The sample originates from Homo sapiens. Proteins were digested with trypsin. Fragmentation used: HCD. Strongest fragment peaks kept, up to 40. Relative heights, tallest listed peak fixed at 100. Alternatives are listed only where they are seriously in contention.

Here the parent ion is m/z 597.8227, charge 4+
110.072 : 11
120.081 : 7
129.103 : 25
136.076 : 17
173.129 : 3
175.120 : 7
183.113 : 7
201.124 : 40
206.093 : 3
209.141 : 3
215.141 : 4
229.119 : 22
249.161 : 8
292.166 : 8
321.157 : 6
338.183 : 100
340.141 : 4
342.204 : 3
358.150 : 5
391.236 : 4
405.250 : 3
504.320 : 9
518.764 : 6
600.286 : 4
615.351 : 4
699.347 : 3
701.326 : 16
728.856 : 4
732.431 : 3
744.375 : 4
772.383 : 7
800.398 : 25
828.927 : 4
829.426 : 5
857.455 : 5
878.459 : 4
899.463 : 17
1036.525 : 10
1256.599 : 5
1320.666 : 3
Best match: VELYKVLSSLGYHVVTFDYR (almost certain)
PTMs: none
Chemical formula: C113H170N26O31
Calculated mass: 2387.2525 Da
Explained intensity: 82%
Bond coverage: 13 of 19
Taxon: Homo sapiens
Measured neutral mass: 2387.262 Da
Fragment assignments:
* 338.183 = y2
* 201.124 = a2
* 800.398 = y6
* 229.119 = b2
* 899.463 = y7
* 136.076 = imm. Y
* 701.326 = y5
* 110.072 = imm. H
* 1036.525 = y8
* 504.320 = internal LYKV
* 292.166 = internal YK
* 120.081 = imm. F
* 175.120 = y1
* 772.383 = y13^2+
* 321.157 = y2-NH3
* 518.764 = y8^2+
* 358.150 = internal GYH
* 1256.599 = y10
* 829.426 = y14^2+ isotope
* 828.927 = y14^2+
* 600.286 = y4
* 615.351 = b5-H2O
* 878.459 = y15^2+
* 391.236 = internal YKV
* 732.431 = b6
* 342.204 = b3
* 405.250 = internal LYK